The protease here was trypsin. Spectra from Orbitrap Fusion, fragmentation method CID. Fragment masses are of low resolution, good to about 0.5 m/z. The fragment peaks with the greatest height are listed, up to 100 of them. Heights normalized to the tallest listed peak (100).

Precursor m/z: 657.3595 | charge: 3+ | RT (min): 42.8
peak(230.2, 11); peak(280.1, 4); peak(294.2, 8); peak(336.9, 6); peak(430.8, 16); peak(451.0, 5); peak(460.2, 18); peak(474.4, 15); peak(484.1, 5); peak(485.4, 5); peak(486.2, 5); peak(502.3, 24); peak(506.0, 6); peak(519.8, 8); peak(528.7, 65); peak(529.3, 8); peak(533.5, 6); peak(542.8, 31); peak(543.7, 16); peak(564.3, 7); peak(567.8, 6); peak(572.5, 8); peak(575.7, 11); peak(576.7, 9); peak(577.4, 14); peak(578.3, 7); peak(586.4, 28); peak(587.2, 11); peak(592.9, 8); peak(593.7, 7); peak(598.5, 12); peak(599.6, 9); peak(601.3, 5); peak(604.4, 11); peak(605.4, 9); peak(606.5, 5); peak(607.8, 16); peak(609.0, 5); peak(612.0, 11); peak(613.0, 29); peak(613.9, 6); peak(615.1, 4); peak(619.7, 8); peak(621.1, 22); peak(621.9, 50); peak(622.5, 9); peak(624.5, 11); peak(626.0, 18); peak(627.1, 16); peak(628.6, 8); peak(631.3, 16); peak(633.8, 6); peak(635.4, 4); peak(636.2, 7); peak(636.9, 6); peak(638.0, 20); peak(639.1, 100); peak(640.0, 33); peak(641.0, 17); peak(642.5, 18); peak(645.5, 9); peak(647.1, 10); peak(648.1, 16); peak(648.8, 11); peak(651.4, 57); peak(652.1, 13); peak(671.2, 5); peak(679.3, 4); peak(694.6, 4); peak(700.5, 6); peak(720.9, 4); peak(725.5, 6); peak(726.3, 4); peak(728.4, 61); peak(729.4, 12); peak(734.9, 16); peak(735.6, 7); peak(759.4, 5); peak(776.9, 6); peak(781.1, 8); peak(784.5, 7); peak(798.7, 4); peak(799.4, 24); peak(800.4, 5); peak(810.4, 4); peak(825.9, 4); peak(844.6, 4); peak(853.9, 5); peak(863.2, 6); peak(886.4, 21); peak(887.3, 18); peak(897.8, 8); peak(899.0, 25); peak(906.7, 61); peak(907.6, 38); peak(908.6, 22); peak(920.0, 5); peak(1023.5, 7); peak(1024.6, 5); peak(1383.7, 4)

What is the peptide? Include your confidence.
(tmt)-K(tmt)IC(cam)SHSAPEQQAR 99%

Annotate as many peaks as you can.
430.8 b3++
474.4 b4++
502.3 y4
542.8 b5++
577.4 b6-H2O++
586.4 b6++
613.0 b7-H2O++
621.9 b7++
631.3 y5
651.4 parent-H2O+++
700.5 b2
728.4 y6
729.4 y6 isotope
734.9 b9++
799.4 y7
800.4 y7 isotope
863.2 b11++
886.4 y8
1023.5 y9
1024.6 y9 isotope
1383.7 y12

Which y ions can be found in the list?
y4, y5, y6, y7, y8, y9 and y12.

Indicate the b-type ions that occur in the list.
b2, b3, b4, b5, b6, b7, b9 and b11.